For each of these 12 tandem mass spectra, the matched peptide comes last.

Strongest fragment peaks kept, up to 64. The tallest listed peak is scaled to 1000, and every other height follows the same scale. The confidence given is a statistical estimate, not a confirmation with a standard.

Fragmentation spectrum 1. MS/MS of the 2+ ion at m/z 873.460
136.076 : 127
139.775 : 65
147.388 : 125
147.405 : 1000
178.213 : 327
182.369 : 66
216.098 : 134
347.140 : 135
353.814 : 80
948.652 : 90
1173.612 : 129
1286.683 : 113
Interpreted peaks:
347.140  b3
216.098  b2
1173.612  y11
1286.683  y12
Leading candidate: NTMLIDALNTQIGDVK
Probability: 0.90
Competing matches: none close

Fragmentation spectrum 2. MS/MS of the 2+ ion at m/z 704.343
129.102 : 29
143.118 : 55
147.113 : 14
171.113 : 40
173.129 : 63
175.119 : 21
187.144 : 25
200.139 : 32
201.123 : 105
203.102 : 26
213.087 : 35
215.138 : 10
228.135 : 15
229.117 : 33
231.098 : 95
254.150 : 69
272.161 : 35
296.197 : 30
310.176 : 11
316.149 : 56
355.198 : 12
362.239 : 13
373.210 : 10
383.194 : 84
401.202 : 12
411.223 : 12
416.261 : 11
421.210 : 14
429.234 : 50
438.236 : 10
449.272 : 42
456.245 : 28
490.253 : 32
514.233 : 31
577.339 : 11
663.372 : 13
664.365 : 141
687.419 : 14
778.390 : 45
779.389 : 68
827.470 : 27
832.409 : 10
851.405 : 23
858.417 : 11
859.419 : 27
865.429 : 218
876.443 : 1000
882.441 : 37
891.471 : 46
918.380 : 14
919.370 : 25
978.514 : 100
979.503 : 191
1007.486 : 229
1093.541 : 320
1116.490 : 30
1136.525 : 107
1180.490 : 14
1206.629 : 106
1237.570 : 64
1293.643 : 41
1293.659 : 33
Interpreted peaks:
876.443  y8
1007.486  y9
664.365  y6
1136.525  y10
201.123  internal SL
231.098  internal TE
383.194  b4-H2O
254.150  b3-H2O
779.389  y7
1237.570  y11
173.129  internal SL-CO
143.118  a2
171.113  b2
272.161  b3
213.087  internal PD
514.233  b5-H2O
859.419  y8-NH3
203.102  internal TE-CO
187.144  internal LT-CO
175.119  y1
401.202  b4
577.339  y5
215.138  internal LT
373.210  a4
Leading candidate: GLTEMPDSTSLTR
Probability: 0.99
Competing matches: none close

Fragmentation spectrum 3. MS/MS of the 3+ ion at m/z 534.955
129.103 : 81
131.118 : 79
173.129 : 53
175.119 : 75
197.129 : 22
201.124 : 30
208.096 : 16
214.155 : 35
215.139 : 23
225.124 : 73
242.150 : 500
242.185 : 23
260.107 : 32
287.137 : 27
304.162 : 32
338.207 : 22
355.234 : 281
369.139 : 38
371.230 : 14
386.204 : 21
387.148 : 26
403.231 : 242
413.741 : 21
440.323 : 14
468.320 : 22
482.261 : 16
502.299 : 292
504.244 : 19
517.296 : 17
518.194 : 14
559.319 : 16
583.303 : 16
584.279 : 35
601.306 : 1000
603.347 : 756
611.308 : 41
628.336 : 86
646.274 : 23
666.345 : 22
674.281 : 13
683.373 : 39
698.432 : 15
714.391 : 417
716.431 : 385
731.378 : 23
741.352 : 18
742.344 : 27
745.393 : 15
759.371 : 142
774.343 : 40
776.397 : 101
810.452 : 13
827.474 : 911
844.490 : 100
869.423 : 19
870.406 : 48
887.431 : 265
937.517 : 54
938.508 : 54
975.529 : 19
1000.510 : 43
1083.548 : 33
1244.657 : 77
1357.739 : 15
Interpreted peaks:
603.347  y5
242.150  internal QI
716.431  y6
502.299  y4
887.431  b7
403.231  y3
759.371  b6
844.490  y7
628.336  b5
175.119  y1
173.129  internal TV-CO
870.406  b7-NH3
1000.510  b8
611.308  b5-NH3
214.155  internal QI-CO
1083.548  b9-H2O
260.107  internal QM
304.162  y2
201.124  internal TV
287.137  y2-NH3
742.344  b6-NH3
242.185  b2
215.139  internal IT
731.378  a6
197.129  internal IT-H2O
413.741  y7-H2O++
386.204  y3-NH3
975.529  y8
869.423  b7-H2O
482.261  b4-H2O
745.393  y12++
371.230  b3
518.194  internal EEQM
Leading candidate: IKEEQMQITVVER
Probability: 0.99
Competing matches: none close

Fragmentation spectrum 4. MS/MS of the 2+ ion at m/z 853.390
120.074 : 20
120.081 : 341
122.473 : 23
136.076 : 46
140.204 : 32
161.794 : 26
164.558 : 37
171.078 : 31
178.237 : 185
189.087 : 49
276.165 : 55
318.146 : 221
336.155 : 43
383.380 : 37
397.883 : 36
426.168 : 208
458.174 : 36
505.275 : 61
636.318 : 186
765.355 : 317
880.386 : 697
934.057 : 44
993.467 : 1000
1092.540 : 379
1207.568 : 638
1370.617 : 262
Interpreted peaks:
993.467  y8
880.386  y7
1207.568  y10
1092.540  y9
120.081  imm. F
765.355  y6
1370.617  y11
318.146  b3-H2O
426.168  internal FYD
636.318  y5
505.275  y4
276.165  y2
189.087  b2
136.076  imm. Y
336.155  b3
171.078  b2-H2O
Leading candidate: TSFYDVIDEMTQTR
Probability: 0.99
Competing matches: none close

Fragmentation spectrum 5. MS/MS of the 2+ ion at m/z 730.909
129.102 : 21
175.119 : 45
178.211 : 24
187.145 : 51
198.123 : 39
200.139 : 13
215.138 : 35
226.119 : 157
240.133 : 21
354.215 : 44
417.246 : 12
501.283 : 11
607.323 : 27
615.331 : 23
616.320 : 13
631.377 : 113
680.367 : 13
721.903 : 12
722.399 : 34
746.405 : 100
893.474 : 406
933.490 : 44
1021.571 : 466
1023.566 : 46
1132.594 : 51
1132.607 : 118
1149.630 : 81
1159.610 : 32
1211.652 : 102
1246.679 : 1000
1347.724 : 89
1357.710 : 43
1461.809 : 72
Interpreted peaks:
1246.679  y10
1021.571  y8
893.474  y7
226.119  internal PQ
631.377  y5
746.405  y6
1347.724  y11
1149.630  y9
1132.594  y9-NH3
187.145  a2
175.119  y1
354.215  internal PQK
198.123  internal PQ-CO
215.138  b2
722.399  p-NH3++
615.331  y10-NH3++
721.903  p-H2O++
417.246  y3
501.283  internal PQKF
Leading candidate: LTPQKFDTLLER
Probability: 0.99
Competing matches: none close

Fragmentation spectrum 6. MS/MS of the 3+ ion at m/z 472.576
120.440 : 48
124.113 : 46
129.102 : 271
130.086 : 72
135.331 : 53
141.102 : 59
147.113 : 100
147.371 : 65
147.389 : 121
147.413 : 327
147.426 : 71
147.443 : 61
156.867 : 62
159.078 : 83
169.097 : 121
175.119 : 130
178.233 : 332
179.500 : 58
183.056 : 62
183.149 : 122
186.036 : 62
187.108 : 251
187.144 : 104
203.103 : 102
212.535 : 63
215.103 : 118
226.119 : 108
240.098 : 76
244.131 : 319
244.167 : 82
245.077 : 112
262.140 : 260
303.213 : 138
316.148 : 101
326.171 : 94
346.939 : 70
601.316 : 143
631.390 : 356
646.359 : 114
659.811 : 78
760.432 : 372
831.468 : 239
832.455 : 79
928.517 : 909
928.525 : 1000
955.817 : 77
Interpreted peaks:
928.517  y9
760.432  y7
631.390  y6
187.108  a2
831.468  y8
601.316  y12++
303.213  y2
175.119  y1
215.103  b2
316.148  a3
Leading candidate: VDEGSPAESAGLKR
Probability: 0.99
Competing matches: none close

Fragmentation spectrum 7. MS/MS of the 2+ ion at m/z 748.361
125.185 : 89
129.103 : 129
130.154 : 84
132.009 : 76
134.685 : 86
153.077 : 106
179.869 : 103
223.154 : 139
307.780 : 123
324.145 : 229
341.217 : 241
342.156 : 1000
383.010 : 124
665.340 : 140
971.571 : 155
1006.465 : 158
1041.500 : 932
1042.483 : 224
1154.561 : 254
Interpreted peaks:
342.156  b3
1041.500  y9
1154.561  y10
324.145  b3-H2O
1006.465  b9
129.103  y1-H2O
Leading candidate: GFHIGDEHLLDDK
Probability: 0.90
Competing matches: none close

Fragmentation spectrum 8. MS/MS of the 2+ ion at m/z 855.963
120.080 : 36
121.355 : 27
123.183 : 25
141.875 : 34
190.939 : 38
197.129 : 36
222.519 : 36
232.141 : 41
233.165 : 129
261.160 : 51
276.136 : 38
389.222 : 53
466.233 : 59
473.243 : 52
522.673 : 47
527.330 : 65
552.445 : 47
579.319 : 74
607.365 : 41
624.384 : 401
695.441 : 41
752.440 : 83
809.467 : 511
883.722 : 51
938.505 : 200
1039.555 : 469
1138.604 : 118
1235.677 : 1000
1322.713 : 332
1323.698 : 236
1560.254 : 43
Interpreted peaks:
1235.677  y13
809.467  y9
1039.555  y11
624.384  y6
1322.713  y14
938.505  y10
233.165  a2
752.440  y8
527.330  y5
389.222  b3
261.160  b2
607.365  y6-NH3
232.141  y2
276.136  internal FQ
197.129  internal PV
120.080  imm. F
Leading candidate: LFQSPVTEGGAPPVVGR
Probability: 0.99
Competing matches: none close

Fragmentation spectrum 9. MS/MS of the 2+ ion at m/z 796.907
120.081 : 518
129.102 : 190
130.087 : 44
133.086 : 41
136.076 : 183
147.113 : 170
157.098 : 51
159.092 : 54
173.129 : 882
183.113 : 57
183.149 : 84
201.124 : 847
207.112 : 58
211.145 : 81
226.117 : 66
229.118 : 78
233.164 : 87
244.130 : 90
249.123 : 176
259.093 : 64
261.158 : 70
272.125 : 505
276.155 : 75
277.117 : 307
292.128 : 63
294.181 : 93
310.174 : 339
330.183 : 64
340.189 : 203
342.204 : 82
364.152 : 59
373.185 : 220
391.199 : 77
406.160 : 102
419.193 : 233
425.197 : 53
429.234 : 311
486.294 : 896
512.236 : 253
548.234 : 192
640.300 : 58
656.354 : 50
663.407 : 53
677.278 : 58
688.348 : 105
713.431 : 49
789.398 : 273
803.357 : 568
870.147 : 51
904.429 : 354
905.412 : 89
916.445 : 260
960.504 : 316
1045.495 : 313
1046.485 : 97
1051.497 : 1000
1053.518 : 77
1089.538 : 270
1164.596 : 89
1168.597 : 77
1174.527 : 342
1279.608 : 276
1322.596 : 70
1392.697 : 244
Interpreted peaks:
1051.497  y9
486.294  y4
173.129  a2
201.124  b2
120.081  imm. F
904.429  y8
429.234  b4
1279.608  y11
789.398  y7
1392.697  y12
340.189  internal PLE
129.102  y1-H2O
147.113  y1
688.348  y6
1164.596  y10
233.164  internal IF-CO
183.149  internal PL-CO
342.204  internal ILD
211.145  internal PL
229.118  internal LD
276.155  y2
261.158  internal IF
364.152  internal FDT
640.300  y11++
183.113  b2-H2O
130.087  y1-NH3
Leading candidate: SILDIFDTSDPLEK
Probability: 0.99
Competing matches: none close

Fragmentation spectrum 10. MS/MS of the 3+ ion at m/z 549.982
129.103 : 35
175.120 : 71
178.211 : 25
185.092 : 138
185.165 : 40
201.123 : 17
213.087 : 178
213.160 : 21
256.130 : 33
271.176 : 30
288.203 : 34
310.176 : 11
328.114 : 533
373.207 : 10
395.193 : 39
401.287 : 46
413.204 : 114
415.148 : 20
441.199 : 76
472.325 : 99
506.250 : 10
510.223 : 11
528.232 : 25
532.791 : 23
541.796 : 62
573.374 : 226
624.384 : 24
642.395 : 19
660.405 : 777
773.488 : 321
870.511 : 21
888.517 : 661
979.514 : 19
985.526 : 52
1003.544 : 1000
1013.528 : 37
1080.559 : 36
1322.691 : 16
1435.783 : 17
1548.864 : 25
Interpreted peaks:
185.165  a2
1080.559  y9
129.103  y1-H2O
1548.864  y13
213.160  b2
979.514  y8
1435.783  y12
1322.691  y11
310.176  y2
Leading candidate: VLINKTELDNVVYK
Probability: 0.90
Competing matches: none close

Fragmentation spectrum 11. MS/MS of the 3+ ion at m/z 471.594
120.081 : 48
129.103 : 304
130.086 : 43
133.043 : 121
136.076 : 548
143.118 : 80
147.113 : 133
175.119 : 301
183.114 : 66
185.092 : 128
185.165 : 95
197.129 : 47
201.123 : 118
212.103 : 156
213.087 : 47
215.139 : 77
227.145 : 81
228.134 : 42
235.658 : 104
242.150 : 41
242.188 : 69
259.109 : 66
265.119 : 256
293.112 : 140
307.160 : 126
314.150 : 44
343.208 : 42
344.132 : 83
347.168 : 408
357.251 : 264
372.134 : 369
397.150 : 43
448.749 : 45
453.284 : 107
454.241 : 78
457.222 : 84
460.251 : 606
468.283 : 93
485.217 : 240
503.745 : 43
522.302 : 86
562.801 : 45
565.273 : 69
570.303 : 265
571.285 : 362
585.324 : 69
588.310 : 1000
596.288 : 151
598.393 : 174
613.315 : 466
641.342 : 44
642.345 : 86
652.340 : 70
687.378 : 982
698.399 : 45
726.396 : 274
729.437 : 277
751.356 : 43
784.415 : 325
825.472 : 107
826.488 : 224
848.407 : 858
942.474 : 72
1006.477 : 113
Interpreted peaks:
588.310  y5
687.378  y6
460.251  y4
613.315  b5
347.168  y3
372.134  internal PNC(+57.02)
571.285  y5-NH3
175.119  y1
726.396  b6
570.303  y5-H2O
485.217  internal IPNC(+57.02)
212.103  internal PN
596.288  b5-NH3
307.160  b5++
133.043  imm. C(cam)
825.472  b7
453.284  b4
227.145  b4++
942.474  y8-H2O
242.188  b2
698.399  a6
228.134  internal VQ
242.150  internal QL
Leading candidate: KIPNC(+57.02)IVQLGDR
Probability: 0.99
Competing matches: none close

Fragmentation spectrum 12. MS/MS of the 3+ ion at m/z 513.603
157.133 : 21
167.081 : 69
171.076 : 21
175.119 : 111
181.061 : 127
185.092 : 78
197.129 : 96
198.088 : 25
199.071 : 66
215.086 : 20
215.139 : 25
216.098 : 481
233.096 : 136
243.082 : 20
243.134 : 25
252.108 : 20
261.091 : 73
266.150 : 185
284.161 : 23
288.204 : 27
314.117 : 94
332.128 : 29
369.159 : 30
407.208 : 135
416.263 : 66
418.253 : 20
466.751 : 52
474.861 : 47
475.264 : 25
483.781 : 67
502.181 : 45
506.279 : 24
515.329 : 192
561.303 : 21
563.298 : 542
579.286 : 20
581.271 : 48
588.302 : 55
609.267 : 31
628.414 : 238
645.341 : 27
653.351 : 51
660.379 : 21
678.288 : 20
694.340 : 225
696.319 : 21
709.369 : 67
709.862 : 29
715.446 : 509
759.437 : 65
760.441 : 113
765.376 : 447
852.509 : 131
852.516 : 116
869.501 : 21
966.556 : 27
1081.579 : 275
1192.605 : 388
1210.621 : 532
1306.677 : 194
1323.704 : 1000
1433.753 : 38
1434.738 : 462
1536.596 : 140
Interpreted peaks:
1323.704  y11
1210.621  y10
715.446  y6
216.098  b2
1434.738  y12-NH3
1192.605  y10-H2O
1081.579  y9
628.414  y5
1306.677  y11-NH3
515.329  y4
852.509  y7
175.119  y1
483.781  y8++
416.263  y3
199.071  b2-NH3
653.351  y11-H2O++
1433.753  y12-H2O
966.556  y8
288.204  y2
243.134  internal IE
475.264  y8-NH3++
215.139  internal IE-CO
198.088  b2-H2O
252.108  internal NH
Leading candidate: SQIEDNHSIVQLR
Probability: 0.99
Competing matches: none close

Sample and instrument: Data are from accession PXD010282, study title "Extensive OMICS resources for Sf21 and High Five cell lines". Organisms in this study: Spodoptera frugiperda and Trichoplusia ni. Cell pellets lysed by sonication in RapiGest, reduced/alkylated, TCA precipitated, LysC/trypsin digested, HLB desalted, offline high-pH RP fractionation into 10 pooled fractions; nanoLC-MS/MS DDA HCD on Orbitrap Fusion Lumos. Enzyme: trypsin. The peak lists were processed by MaxQuant, which moves fragments of known charge to their 1+ m/z.